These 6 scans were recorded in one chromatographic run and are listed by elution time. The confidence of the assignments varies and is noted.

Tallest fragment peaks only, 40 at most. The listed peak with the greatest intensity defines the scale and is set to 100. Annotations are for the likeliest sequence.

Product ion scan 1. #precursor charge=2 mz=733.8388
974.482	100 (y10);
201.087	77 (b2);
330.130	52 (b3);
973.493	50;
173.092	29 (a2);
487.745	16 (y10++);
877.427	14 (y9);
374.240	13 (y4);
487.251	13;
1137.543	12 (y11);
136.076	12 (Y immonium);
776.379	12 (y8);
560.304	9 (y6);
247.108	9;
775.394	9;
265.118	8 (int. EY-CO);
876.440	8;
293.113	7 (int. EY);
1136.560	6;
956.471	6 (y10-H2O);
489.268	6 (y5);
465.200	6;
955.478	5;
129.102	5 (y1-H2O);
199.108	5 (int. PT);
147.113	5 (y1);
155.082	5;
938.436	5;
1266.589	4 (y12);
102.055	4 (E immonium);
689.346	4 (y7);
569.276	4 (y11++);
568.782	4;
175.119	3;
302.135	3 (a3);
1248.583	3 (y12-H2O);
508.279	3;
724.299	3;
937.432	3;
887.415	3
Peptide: AEEYPTSQ(deam)ADGGLK
Confidence: almost certain
Competing matches: none found
Backbone bonds with an ion: 10 of 13

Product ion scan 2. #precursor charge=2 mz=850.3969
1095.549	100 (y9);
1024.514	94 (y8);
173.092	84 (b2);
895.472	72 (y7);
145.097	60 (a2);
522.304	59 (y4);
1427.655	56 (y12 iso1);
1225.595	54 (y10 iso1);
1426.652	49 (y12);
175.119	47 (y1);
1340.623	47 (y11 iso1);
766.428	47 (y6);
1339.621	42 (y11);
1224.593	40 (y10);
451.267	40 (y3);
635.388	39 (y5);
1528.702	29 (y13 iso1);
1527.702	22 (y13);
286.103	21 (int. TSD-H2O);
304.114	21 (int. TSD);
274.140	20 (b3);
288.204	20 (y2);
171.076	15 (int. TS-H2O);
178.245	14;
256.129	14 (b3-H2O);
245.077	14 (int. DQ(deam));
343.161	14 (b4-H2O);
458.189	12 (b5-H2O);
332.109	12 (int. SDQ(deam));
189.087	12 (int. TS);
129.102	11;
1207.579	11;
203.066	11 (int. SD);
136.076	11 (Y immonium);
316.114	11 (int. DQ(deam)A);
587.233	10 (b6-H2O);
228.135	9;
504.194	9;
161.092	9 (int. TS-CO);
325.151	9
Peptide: TATSDQ(deam)AEEMLAYIR
Confidence: almost certain
Competing matches: none found
Backbone bonds with an ion: 13 of 14
From protein: Triosephosphate isomerase (tpiA, A0A2M8TS90)
Taxon: Prevotella intermedia

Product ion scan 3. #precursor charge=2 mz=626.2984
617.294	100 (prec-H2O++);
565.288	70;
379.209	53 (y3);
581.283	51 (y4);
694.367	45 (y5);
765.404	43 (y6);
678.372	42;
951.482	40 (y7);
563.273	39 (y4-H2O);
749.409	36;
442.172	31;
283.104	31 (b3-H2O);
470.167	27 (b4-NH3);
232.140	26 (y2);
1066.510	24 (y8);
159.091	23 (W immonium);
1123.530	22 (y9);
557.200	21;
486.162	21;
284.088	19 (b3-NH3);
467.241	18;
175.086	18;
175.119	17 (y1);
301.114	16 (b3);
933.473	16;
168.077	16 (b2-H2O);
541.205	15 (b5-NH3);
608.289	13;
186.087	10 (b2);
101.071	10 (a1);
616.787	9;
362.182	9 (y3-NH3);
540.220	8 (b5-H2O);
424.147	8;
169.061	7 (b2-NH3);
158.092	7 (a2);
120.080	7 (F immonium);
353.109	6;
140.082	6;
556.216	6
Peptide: QGDWAIW(ox)FGR
Confidence: about even
Competing matches: QGDW(ox)AIWFGR (less likely)

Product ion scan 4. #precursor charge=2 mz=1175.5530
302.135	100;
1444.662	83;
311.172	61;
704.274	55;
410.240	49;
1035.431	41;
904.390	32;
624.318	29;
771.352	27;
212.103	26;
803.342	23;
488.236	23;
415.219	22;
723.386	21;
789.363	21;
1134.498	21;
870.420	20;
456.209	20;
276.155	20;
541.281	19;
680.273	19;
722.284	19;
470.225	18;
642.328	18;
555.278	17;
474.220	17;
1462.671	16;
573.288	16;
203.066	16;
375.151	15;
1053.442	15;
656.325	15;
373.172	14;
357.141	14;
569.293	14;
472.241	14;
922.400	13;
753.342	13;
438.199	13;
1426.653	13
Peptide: no reliable match

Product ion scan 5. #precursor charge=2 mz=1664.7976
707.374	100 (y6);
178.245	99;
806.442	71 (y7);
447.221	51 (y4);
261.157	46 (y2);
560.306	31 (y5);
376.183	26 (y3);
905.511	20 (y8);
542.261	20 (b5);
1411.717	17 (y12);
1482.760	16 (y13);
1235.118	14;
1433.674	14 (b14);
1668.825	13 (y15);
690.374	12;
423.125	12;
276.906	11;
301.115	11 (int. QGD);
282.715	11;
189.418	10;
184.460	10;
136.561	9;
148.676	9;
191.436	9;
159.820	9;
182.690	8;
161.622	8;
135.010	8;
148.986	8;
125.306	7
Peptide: LQQGDGGSLEM(ox)TSLNLADASE(me)FEVVFLADNK
Confidence: less likely
Competing matches: LQQGDGGSLEM(ox)TSLNLADASEFE(me)VVFLADNK (less likely)

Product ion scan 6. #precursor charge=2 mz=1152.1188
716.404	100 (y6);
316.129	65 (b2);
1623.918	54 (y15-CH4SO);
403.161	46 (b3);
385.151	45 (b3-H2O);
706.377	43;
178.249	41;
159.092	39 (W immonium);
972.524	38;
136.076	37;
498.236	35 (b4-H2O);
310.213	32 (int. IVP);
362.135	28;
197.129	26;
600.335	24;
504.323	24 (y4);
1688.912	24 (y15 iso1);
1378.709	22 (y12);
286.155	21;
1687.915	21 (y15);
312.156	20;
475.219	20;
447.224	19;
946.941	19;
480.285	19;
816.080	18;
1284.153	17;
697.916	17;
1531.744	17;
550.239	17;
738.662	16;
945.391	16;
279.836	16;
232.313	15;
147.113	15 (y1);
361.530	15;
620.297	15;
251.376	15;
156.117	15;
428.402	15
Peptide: WESIVPVIASMM(ox)LLPDIIMK at M+1
Confidence: about even
Competing matches: WESIVPVIASM(ox)MLLPDIIMK at M+1 (about even)

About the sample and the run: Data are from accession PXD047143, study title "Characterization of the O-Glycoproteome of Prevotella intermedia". organism=Prevotella intermedia ATCC 25611 = DSM 20706. Sample conditions: strain: ATCC 25611. Digestion protease: trypsin. The mass spectrometer used for acquisition was Orbitrap Fusion Lumos.